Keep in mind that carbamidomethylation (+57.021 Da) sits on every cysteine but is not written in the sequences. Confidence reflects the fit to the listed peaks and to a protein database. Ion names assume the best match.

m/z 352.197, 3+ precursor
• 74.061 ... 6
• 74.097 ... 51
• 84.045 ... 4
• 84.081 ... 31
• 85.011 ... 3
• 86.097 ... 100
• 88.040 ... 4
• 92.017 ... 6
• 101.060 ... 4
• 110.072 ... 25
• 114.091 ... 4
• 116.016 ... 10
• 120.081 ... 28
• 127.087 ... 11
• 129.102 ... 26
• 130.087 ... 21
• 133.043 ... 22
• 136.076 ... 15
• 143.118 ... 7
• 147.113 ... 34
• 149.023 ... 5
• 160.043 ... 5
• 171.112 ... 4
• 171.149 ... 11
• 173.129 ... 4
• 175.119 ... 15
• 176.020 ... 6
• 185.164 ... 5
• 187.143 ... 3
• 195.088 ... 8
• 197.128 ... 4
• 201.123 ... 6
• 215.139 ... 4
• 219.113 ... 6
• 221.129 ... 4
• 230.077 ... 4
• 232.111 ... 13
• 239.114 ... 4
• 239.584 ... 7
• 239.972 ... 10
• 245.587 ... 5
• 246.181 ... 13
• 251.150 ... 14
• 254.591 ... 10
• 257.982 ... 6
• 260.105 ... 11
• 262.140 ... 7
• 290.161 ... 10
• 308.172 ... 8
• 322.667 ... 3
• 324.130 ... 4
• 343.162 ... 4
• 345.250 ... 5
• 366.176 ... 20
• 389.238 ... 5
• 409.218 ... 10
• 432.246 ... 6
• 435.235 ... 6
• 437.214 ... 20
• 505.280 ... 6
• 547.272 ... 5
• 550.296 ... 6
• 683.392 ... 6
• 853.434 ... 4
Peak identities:
74.061 → y1^2+
84.081 → immonium K-17
86.097 → immonium L/I
88.040 → immonium D
110.072 → immonium H
129.102 → y1-18
130.087 → y1-17
133.043 → immonium C(cam)
147.113 → y1
173.129 → y3^2+
219.113 → b4^2+
246.181 → y2
251.150 → b2
324.130 → internal HDA
345.250 → y3
366.176 → b3
409.218 → a4
437.214 → b4
505.280 → y4
550.296 → b5
Candidate peptides: {"LHDALCVVK": "99%"}
Modified residues: only the fixed ones | Elemental formula: C46H79N13O13S | Calculated monoisotopic mass: 1053.5641 Da | Backbone bonds with an ion: 7 of 8 | Observed mass: 1053.569 Da | Order taken from the database: L1-H2

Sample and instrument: Sample source (organism): Mus musculus. PDCD5 immunoprecipitation from testis; SDS-PAGE, in-gel reduction, alkylation and trypsin digestion; C18 StageTip cleanup; nano-LC on 25 cm C18 column, 30 min gradient; Q Exactive Plus, HCD, data-dependent acquisition. enzyme=trypsin. Instrument = Q Exactive Plus. Note that fragments of known charge are reported as if singly charged.